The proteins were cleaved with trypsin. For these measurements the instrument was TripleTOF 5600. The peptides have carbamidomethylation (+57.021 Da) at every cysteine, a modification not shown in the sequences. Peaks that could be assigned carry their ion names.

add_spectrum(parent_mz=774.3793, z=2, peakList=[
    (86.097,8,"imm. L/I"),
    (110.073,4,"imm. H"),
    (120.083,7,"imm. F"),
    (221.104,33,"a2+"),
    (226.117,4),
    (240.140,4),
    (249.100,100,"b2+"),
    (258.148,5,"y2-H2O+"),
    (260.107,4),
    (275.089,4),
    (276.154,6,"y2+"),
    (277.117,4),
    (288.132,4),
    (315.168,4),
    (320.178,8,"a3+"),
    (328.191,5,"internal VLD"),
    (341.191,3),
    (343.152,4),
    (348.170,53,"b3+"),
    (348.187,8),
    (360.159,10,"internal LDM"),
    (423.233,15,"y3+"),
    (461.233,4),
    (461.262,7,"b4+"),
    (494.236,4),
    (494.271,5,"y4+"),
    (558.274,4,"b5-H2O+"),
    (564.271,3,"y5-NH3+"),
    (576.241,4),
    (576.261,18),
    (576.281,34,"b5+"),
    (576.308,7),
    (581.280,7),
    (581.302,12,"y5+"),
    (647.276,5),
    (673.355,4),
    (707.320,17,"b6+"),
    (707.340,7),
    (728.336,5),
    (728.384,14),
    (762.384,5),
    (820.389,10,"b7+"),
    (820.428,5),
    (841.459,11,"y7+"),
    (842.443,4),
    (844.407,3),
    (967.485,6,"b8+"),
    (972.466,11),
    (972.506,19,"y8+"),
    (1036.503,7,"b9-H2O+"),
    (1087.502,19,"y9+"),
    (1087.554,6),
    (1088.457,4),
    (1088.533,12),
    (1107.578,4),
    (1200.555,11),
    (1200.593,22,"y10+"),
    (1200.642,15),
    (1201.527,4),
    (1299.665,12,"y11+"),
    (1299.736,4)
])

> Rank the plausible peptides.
{"(-17.03)-QHVLDMLFSAFEK": "99%"}

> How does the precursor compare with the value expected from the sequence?
The error is -3.2 ppm relative to the theoretical m/z of 774.3818.

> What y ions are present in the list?
y2, y3, y4, y5, y7, y8, y9, y10 and y11.

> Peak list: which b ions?
b2, b3, b4, b5, b6, b7 and b8.

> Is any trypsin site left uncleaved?
No.